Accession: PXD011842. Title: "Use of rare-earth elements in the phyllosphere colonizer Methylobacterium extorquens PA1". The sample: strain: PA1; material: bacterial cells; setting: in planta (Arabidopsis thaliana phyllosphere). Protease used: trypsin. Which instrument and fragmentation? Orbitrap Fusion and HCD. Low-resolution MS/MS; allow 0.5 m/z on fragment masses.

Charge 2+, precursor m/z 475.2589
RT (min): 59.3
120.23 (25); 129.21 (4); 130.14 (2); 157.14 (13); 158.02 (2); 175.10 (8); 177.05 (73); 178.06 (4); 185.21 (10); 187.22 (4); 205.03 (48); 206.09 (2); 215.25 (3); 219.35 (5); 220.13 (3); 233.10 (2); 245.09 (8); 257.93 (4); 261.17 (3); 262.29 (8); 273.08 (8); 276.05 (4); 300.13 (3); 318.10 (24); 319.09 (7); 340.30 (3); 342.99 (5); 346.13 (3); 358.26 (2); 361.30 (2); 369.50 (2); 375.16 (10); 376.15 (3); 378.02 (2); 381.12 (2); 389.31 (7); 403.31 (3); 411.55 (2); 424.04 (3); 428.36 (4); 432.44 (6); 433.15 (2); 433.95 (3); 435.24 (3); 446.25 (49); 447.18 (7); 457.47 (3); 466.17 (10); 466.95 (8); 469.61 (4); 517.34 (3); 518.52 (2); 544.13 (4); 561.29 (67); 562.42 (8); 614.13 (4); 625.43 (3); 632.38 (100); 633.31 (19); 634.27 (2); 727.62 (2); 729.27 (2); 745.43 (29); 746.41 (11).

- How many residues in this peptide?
  Residues: 9.

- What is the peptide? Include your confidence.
  GFLADALSR
Probability: 0.99

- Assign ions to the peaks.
  120.23 -> imm(F), 157.14 -> y1-H2O, 175.10 -> y1, 177.05 -> a2, 187.22 -> b2-H2O, 205.03 -> b2, 245.09 -> y2-NH3, 262.29 -> y2, 300.13 -> b3-H2O, 318.10 -> b3, 358.26 -> y3-NH3, 375.16 -> y3, 376.15 -> y3 iso1, 389.31 -> b4, 446.25 -> y4, 447.18 -> y4 iso1, 466.17 -> p-H2O++, 561.29 -> y5, 562.42 -> y5 iso1, 632.38 -> y6, 633.31 -> y6 iso1, 745.43 -> y7, 746.41 -> y7 iso1

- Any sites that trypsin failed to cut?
  Missed cleavages: none.

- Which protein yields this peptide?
  Aminotransferase (BK022_13195, A0A1S1P8P9), residues 2 to 10; number of other genes with the same peptide: 1.

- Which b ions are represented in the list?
  b2, b3 and b4.

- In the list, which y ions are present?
  y1, y2, y3, y4, y5, y6 and y7.